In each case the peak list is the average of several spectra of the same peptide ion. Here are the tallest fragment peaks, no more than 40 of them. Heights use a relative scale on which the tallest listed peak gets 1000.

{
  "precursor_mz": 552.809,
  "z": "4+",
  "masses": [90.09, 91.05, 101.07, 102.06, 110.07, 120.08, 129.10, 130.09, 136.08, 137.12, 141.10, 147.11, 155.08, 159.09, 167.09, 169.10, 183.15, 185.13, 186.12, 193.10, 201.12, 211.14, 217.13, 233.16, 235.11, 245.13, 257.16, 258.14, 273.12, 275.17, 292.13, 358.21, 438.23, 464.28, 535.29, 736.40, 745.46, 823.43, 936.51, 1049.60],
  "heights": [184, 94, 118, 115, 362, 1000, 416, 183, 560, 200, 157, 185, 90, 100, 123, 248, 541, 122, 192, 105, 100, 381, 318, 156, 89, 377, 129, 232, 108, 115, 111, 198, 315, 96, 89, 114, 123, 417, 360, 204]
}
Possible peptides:
#1 QQEK(+8)WAK(+8)FPLLSANIYQK, highly likely
Modifications: a heavy SILAC label on K4 and a heavy SILAC label on K7 | Molecular formula: C91[13C]12H158N22[15N]4O27 | Calculated mass: 2207.2074 Da | Backbone bonds with an ion: 7 of 17 | Protein: Protein UshA (ushA, P07024) | Residues: 128-145 | Order not fixed by the main ion series: Q1-P9, A13-I15
Peak assignments: {"147.11": "y1", "275.17": "y2", "438.23": "y3", "736.40": "y6", "823.43": "y7", "936.51": "y8", "1049.60": "y9", "129.10": "y1-H2O", "130.09": "y1-NH3", "257.16": "y2-H2O", "258.14": "y2-NH3", "101.07": "a1", "183.15": "int. PL-CO", "201.12": "int. LS", "211.14": "int. PL", "217.13": "int. FP-CO", "245.13": "int. FP", "273.12": "int. SAN", "292.13": "int. YQ", "358.21": "int. FPL", "102.06": "Imm-E", "120.08": "Imm-F", "136.08": "Imm-Y", "159.09": "Imm-W"}

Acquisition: The sample was prepared from Escherichia coli. The peptide ions were fragmented by HCD.